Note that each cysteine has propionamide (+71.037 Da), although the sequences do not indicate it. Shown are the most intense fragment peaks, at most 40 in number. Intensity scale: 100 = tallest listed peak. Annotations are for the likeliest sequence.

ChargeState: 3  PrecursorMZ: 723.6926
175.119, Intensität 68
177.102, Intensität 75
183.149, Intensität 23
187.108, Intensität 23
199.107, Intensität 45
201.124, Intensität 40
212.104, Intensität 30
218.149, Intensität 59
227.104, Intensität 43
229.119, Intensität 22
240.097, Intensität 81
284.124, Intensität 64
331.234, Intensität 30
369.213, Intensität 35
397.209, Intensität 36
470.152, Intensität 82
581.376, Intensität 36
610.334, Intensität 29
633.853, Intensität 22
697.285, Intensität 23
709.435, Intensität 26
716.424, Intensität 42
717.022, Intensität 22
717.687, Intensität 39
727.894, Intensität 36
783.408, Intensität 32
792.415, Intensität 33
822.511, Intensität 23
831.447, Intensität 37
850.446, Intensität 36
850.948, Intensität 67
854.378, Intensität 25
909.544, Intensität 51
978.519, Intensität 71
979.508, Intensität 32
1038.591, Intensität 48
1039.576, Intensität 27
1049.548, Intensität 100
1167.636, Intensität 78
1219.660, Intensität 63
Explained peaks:
218.149  y2 +AK
331.234  y3 +I
581.376  y5 +HL
709.435  y6 +Q
822.511  y7 +L
909.544  y8 +S
1038.591  y9 +E
1167.636  y10 +E
633.853  y11(2+) +V
727.894  y13(2+) +TS
792.415  y14(2+) +E
201.124  y2-NH3
783.408  y14-H2O(2+)
240.097  b2-NH3
470.152  b4-NH3
697.285  b6-H2O
854.378  b15-H2O(2+)
717.687  precursor-H2O(3+)
187.108  int(SV)
229.119  int(VE)
Peptide call: QQDDVETSVEESLQHLIAK [99%]
PTMs: none; Elemental formula: C91H149N25O36; Calculated monoisotopic mass: 2168.0597 Da; Matched intensity: 46%; Bonds covered: 11 of 18; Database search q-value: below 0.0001; Protein's organism: Bos taurus; Measured neutral mass: 2168.056 Da; Stretches of unproven order: Q1-V5, T7-S8, H15-L16, A18-K19

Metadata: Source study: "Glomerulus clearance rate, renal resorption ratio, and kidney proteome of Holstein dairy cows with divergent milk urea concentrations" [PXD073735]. The origin of the sample is Bos taurus. Sample details: strain: German Holstein; material: kidney cortex and medulla; medium: total mixed ration, 15% crude protein. The proteins had been digested by trypsin. Measured on Q Exactive HF.